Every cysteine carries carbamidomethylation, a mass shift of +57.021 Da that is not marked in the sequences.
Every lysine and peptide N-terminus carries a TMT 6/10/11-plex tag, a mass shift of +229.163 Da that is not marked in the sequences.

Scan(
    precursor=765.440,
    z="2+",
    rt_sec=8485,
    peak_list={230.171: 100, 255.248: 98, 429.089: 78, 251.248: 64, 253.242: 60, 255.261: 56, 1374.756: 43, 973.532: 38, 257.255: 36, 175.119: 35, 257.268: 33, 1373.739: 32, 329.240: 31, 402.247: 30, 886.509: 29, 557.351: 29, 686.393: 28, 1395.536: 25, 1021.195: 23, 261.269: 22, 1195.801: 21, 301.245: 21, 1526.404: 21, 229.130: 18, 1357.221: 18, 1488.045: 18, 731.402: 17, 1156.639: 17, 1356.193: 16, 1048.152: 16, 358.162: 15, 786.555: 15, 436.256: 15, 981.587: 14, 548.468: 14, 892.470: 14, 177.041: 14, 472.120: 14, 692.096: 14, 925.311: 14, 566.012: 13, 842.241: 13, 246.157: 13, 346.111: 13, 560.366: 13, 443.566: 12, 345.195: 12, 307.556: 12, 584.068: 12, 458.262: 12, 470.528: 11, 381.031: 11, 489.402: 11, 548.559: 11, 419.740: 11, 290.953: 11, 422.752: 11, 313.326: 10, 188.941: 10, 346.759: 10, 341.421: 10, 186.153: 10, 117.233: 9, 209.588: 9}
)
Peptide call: VLDELSLEGVAR
ID confidence: 99%
Mods: only the fixed ones
Molecular formula: C64[13C]4H117N16[15N]O22
Explained intensity: 29%
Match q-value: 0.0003
Protein match: NAD-dependent protein deacetylase (A0A3Q2CTF2)
Protein positions: 58-69
Observed mass: 1528.865 Da
Residues the ladder does not order: L2-D3, L7-E8, G9-V10
Identified fragments: y1 = 175.119, y2-NH3 = 229.130, cleaved tag = 230.171, y2 = 246.157, a1 = 301.245, b1 = 329.240, internal LDE = 358.162, y4 = 402.247, y8++ = 422.752, b3 = 557.351, b4 = 686.393, y7 = 731.402, b6 = 886.509, y9 = 973.532, b7-H2O = 981.587

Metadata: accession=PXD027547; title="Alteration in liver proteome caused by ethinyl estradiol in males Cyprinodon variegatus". organism=Cyprinodon variegatus. Recorded for this sample: run type: fraction series; material: liver; sex: male; TMT mix: 5 ethinyl estradiol 100 ng/L pools and 5 solvent control (DMSO) pools; time: 7 days exposure. The sample was digested using trypsin. Recorded on LTQ Orbitrap Elite.